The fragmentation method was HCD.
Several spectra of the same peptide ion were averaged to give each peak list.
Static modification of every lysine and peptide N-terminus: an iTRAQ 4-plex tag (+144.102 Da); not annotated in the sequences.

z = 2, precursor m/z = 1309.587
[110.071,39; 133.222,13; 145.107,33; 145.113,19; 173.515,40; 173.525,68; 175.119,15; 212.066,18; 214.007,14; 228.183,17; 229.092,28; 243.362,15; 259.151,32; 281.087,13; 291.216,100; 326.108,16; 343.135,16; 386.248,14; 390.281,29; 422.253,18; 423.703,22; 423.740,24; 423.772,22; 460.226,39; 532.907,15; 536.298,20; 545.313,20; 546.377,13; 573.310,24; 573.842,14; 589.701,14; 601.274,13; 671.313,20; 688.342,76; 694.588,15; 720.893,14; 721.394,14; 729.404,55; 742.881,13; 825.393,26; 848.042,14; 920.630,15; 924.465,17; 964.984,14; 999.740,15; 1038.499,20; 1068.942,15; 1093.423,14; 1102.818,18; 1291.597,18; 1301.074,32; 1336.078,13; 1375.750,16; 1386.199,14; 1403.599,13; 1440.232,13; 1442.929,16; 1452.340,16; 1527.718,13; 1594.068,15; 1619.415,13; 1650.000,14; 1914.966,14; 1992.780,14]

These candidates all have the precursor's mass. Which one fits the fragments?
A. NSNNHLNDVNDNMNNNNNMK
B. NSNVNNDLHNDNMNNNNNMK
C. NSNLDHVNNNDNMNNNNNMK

Select C (NSNLDHVNNNDNMNNNNNMK). Ion matches (b and y): 5 for A, 5 for B and 10 for C.

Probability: 0.99
What each peak is: imm. H 110.071, cleaved tag 145.107, b1 259.151, y1 291.216, NNN internal 343.135, y2 422.253, b3 460.226, y3 536.298, a4 545.313, b4 573.310, b5-NH3 671.313, b5 688.342, b6 825.393, b7 924.465, b8 1038.499, precursor-NH3(2+) 1301.074